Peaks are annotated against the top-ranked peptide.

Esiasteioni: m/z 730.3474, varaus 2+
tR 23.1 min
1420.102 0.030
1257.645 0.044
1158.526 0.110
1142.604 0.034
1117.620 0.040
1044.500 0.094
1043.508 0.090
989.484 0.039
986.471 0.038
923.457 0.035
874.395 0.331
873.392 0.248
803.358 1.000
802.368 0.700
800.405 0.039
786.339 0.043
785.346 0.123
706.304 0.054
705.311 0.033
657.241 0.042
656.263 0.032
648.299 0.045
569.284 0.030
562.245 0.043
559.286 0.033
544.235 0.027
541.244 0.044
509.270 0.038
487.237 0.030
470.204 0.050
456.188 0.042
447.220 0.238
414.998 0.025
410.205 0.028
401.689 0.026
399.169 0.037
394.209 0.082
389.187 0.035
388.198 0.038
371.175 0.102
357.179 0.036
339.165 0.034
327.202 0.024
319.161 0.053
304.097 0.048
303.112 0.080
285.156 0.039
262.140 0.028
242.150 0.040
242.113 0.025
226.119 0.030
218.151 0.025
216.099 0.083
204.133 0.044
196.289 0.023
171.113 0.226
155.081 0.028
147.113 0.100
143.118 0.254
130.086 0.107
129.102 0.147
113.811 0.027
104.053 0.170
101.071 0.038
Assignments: 101.071 (imm. Q) | 104.053 (imm. M) | 129.102 (y(1)-18) | 130.086 (y(1)-17) | 143.118 (a(2)) | 147.113 (y(1)) | 155.081 (internal PG) | 171.113 (b(2)) | 226.119 (internal APG) | 242.113 (internal PGS) | 242.150 (internal GLA) | 262.140 (y(2)) | 304.097 (internal MN[+0.9840]G) | 357.179 (internal N[+0.9840]GLA) | 399.169 (b(4)-18) | 401.689 (y(8)(2+)) | 447.220 (y(4)) | 456.188 (b(5)-18) | 544.235 (y(5)-17) | 569.284 (b(6)-18) | 648.299 (y(6)) | 705.311 (y(7)) | 785.346 (y(8)-17) | 802.368 (y(8)) | 873.392 (y(9)) | 986.471 (y(10)) | 1043.508 (y(11)) | 1158.526 (y(12))
Top candidate: AVMN[+0.9840]GLAPGSNGQDK, 50%; or AVMNGLAPGSN[+0.9840]GQDK, 50%
Source protein: Sorbin and SH3 domain-containing protein 1 (SORBS1, Q9BX66)
Protein positions: 11-25
Neutral mass: 1458.680 Da

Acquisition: The biological material was derived from Homo sapiens. Conditions of this sample: method: Q Exactive, LC-MS/MS. The digestion used trypsin. MS/MS fragmentation: HCD.